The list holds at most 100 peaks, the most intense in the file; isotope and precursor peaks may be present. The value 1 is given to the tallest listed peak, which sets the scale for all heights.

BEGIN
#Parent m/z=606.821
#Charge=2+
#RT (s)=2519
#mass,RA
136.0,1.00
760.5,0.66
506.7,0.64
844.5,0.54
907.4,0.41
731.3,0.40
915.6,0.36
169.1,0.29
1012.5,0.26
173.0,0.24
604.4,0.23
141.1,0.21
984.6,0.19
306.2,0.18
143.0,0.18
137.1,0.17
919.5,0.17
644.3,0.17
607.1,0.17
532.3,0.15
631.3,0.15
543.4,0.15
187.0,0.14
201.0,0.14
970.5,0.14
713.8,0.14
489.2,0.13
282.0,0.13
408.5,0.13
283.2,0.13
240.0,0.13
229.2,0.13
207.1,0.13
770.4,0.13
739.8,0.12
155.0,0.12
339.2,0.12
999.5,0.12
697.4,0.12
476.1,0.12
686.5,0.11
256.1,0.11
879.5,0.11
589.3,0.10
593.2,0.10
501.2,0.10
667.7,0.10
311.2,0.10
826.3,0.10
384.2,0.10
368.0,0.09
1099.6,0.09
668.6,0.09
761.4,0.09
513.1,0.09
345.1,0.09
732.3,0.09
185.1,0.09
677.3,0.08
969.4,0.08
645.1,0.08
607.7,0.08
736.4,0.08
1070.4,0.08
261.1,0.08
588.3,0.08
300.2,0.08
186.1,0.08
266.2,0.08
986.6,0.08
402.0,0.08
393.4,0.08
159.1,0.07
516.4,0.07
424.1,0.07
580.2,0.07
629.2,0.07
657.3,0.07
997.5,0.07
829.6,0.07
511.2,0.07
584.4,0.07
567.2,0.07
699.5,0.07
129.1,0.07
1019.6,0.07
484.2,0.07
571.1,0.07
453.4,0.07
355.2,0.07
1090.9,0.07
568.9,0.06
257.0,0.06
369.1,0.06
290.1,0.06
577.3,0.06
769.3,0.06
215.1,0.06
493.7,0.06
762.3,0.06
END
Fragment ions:
- 155.0: y1 +K[Label:13C(6)15N(2)]
- 384.2: y3 +TQ
- 513.1: y4 +E
- 644.3: y5 +M
- 731.3: y6 +S
- 844.5: y7 +L
- 915.6: y8 +A
- 1012.5: y9 +P
- 506.7: y9^2+
- 201.0: b2 +SI
- 829.6: b8
- 266.2: y2-17
- 173.0: a2
- 645.1: y5 13C
- 732.3: y6 13C
Best hit: SIPALSMETQK[Label:13C(6)15N(2)] - 99%
Modifications: a heavy SILAC label on K11
Molecular formula: C45[13C]6H89N11[15N]2O18S
Monoisotopic mass: 1211.6311 Da
Share of listed intensity explained: 24%
Backbone bonds with an ion: 8 of 10
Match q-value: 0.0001
From protein: Chromosome alignment-maintaining phosphoprotein 1 (CHAMP1, Q96JM3)
Precursor neutral mass: 1211.627 Da

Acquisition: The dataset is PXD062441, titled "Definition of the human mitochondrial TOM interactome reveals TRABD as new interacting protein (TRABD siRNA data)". This one is from Homo sapiens. The sample: strain: HEK293 Flp-In T-REx; material: whole cell lysate; medium: SILAC DMEM high glucose with 10% dialyzed FBS; time: 72 h after siRNA transfection; silac mix: TRABD siRNA versus non-targeting siRNA. The proteins were cleaved with trypsin. Peptides were fragmented with HCD and the spectra were recorded on Orbitrap Ascend. Fragment m/z values are accurate only to about 0.5.